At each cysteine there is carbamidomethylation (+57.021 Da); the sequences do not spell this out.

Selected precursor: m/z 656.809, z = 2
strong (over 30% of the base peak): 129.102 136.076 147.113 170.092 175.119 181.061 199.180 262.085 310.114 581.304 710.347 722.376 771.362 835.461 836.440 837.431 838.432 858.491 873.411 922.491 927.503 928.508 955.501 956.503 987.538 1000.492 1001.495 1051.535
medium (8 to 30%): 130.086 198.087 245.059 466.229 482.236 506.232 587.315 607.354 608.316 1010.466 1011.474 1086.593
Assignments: 147.113 y1, 607.354 y5, 722.376 y6, 835.461 y7, 922.491 y8, 1051.535 y9, 262.085 b2, 129.102 y1-H2O, 130.086 y1-NH3, 858.491 y8-CH4SO, 987.538 y9-CH4SO, 198.087 b2-CH4SO, 245.059 b2-NH3
Interpretation: NM(ox)ESLDTM(ox)LVK (99%)
Elemental formula: C53H93N13O21S2
Monoisotopic mass: 1311.6050 Da
Intensity explained: 34%
Backbone bonds with an ion: 6 of 10
Protein: Vitellogenin domain-containing protein (apobb.1, A0A8C4GX89)
Residues: 3686-3696
Protein's organism: Dicentrarchus labrax
Order taken from the database: N1-M2, T7-V10
Probably co-isolated: RPPEQYIAHYEVSYGR [z=3] - 175.119 y1, 482.236 y4, 581.304 y5, 608.316 b5, 710.347 y6, 873.411 y7, 955.501 b8, 1010.466 y8

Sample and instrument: Organism: Dicentrarchus labrax. Conditions of this sample: material: blood serum. Enzyme: trypsin. Which instrument? Orbitrap Exploris 480.